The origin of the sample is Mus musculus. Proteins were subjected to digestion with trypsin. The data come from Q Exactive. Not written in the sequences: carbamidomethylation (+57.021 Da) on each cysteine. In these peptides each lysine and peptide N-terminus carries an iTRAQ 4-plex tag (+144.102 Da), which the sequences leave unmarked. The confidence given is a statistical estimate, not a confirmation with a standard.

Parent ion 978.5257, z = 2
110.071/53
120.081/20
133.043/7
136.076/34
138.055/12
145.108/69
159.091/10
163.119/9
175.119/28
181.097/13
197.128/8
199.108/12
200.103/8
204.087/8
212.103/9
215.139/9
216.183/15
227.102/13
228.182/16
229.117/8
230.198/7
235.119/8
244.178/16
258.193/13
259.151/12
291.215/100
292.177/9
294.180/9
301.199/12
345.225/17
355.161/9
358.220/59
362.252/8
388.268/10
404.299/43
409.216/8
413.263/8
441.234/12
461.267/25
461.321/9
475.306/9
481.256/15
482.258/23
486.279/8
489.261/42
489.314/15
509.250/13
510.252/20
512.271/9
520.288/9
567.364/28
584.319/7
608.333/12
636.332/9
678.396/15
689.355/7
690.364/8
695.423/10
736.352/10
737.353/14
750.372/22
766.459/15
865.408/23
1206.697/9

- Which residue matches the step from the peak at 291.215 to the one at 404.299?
  Gap of 113.084 observed, consistent with residue mass 113.084 for leucine or isoleucine (L/I).

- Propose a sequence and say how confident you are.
    VNMFNPTLEAQYIK	0.99

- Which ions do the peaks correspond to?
  120.08 is F immonium, 136.08 is Y immonium, 145.11 is cleaved tag, 181.10 is PT-H2O internal, 197.13 is TL-H2O internal, 199.11 is PT internal, 200.10 is AQ internal, 212.10 is NP internal, 215.14 is TL internal, 216.18 is a_1, 244.18 is b_1, 291.22 is y_1, 358.22 is b_2, 404.30 is y_2, 441.23 is PTLE internal, 461.27 is a_3, 489.26 is b_3, 512.27 is PTLEA internal, 567.36 is y_3, 608.33 is a_4, 636.33 is b_4, 678.40 is y_4-NH3, 695.42 is y_4, 750.37 is b_5, 766.46 is y_5, 1206.70 is y_9

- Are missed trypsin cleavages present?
  No.

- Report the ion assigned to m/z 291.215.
  Assignment for m/z 291.215: y_1, i.e. the last residue (K), charge 1+.